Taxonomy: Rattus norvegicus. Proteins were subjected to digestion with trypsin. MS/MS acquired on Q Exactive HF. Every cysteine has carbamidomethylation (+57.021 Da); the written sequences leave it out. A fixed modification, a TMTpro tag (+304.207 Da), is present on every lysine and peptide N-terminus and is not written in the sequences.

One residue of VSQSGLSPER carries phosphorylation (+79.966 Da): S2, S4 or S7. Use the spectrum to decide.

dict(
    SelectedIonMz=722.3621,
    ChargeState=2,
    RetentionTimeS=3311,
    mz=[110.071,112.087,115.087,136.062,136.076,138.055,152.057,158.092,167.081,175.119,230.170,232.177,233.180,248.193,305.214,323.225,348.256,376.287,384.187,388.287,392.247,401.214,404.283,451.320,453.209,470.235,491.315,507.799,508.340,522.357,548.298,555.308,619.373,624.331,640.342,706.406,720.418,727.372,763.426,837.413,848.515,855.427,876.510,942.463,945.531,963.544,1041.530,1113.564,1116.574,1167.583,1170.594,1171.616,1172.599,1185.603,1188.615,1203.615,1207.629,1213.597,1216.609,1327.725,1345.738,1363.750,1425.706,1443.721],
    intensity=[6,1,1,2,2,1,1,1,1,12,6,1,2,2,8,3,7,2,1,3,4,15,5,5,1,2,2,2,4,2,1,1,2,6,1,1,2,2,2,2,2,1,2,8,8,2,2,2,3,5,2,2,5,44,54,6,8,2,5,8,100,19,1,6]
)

The peptide is VSQSGLS[Phospho]PER, with the modification on S7. The site that agrees with b4 at 706.406, b5 at 763.426 and b6 at 876.510 is S7 and not S4. Putting the modification on S7 matches b2 at 491.315, b3 at 619.373 and b5 at 763.426; putting it on S2 does not.

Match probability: 0.99
Explained peaks: {"112.087": "imm(R-NH3)", "158.092": "y1-NH3", "175.119": "y1", "305.214": "intact tag", "376.287": "a1", "384.187": "y3-NH3", "401.214": "y3", "404.283": "b1", "470.235": "y4-H3PO4", "491.315": "b2", "619.373": "b3", "640.342": "y6-H3PO4", "706.406": "b4", "727.372": "y7-H3PO4", "763.426": "b5", "848.515": "a6", "855.427": "y8-H3PO4", "876.510": "b6", "942.463": "y9-H3PO4", "945.531": "b7-H3PO4", "1171.616": "b9-H3PO4", "1443.721": "precursor"}